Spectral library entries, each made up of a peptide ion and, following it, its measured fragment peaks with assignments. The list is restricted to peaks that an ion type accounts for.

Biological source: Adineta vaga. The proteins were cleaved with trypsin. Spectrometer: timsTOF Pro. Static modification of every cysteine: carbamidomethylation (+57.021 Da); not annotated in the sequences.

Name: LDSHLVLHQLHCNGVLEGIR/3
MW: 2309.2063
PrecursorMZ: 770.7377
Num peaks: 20
453.214 43 b4
538.296 30 a5
566.295 56 b5
577.791 72 y10^2
587.349 19 y5
647.361 24 b11^2
665.361 31 b6
698.365 24 y12^2
698.865 26 y12^2+i
733.045 33 y19^3
765.076 37 precursor-NH3^3
766.896 61 y13^2
778.443 24 b7
823.436 62 y14^2
857.488 26 y8
872.966 100 y15^2
920.999 19 y16-NH3^2
929.506 51 y16^2
1017.518 53 y9
1043.553 25 b9
Chance of being right: 0.99

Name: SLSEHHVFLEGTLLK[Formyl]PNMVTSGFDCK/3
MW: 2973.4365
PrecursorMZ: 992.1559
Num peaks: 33
525.772 3 b9^2
569.238 3 y4
590.293 3 b10^2
626.258 5 y5
628.276 34 y11^2
628.781 35 y11^2+i
660.326 19 b12-H2O^2
669.326 12 b12^2
669.831 15 b12^2+i
691.325 3 b6
706.323 8 y12^2
713.292 12 y6
716.873 7 b13-H2O^2
725.867 37 b13^2
762.865 6 y13^2
782.409 29 b14^2
790.383 5 b7
810.902 3 y14-NH3^2
814.342 29 y7
819.397 6 y14^2
851.446 10 b15-H2O^2
860.459 100 b15^2
913.405 8 y8
937.453 4 b8
1032.529 6 b9-H2O
1044.446 3 y9
1050.548 6 b9
1081.056 3 b19^2
1133.563 3 y20-H2O^2
1158.485 7 y10
1255.545 73 y11
1337.646 3 b12
1411.639 11 y12
Chance of being right: 0.90